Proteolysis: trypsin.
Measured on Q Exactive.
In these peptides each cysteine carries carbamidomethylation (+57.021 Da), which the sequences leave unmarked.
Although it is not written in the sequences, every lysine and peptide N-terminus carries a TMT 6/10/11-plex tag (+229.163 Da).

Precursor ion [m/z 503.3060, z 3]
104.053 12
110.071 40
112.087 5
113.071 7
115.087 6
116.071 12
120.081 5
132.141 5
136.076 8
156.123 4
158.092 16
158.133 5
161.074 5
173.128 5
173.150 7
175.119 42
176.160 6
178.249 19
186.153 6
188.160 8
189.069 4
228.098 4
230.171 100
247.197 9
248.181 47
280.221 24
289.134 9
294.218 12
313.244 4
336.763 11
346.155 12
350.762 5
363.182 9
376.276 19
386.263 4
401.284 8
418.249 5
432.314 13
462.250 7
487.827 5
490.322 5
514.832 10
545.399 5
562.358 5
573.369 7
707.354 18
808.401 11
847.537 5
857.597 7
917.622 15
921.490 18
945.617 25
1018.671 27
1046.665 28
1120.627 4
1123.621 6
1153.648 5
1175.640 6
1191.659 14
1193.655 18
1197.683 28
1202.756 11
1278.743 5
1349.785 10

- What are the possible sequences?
  KLTGSTVGMR, high

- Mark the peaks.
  {"imm. M": 104.053, "imm. R-NH3": 112.087, "y1-NH3": 158.092, "y1": 175.119, "intact tag": 230.171, "y2-NH3": 289.134, "b1 2+": 294.218, "y3-NH3": 346.155, "b2 2+": 350.762, "y3": 363.182, "b3 2+": 401.284, "y4": 462.250, "b6-H2O 2+": 514.832, "b7 2+": 573.369, "y7": 707.354, "y8": 808.401, "a5": 917.622, "y9": 921.490, "b5": 945.617, "a6": 1018.671, "b6": 1046.665, "b8": 1202.756}

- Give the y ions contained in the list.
  y1, y3, y4, y7, y8 and y9.